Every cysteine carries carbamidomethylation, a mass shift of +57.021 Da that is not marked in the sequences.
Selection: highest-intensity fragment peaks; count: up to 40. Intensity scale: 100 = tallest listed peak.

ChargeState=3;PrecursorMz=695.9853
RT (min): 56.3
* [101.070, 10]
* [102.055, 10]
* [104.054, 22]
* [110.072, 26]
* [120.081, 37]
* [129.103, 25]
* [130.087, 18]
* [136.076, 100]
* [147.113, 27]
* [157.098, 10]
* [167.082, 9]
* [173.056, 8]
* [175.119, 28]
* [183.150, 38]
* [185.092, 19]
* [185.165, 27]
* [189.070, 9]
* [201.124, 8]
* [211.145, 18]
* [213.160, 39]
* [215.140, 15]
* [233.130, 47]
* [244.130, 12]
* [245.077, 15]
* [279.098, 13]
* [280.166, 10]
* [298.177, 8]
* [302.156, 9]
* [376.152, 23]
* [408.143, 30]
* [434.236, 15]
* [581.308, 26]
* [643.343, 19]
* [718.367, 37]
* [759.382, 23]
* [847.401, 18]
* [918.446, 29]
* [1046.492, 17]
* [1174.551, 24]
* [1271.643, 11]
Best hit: IPYDEYMQQAEHFTASR
Match confidence: 99%
Alternatives: none in contention
Mods: none
Calculated monoisotopic mass: 2084.9262 Da
Precursor mass error: +3.8 ppm
Matched intensity: 60%
Precursor neutral mass: 2084.934 Da
Assigned peaks: 136.076 -> Y immonium; 183.150 -> a2; 120.081 -> F immonium; 718.367 -> y6; 408.143 -> int YDE; 918.446 -> y8; 175.119 -> y1; 581.308 -> y5; 110.072 -> H immonium; 1174.551 -> y10; 376.152 -> int PYD; 104.054 -> M immonium; 211.145 -> b2; 847.401 -> y7; 1046.492 -> y9; 245.077 -> int DE; 434.236 -> y4; 279.098 -> int YD; 102.055 -> E immonium; 101.070 -> Q immonium

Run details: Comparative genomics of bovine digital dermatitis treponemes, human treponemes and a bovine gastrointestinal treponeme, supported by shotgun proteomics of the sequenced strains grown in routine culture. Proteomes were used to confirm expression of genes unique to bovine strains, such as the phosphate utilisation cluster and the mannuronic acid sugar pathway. The sample: material: cell pellet. Cleaved with trypsin. MS/MS acquired on Q Exactive.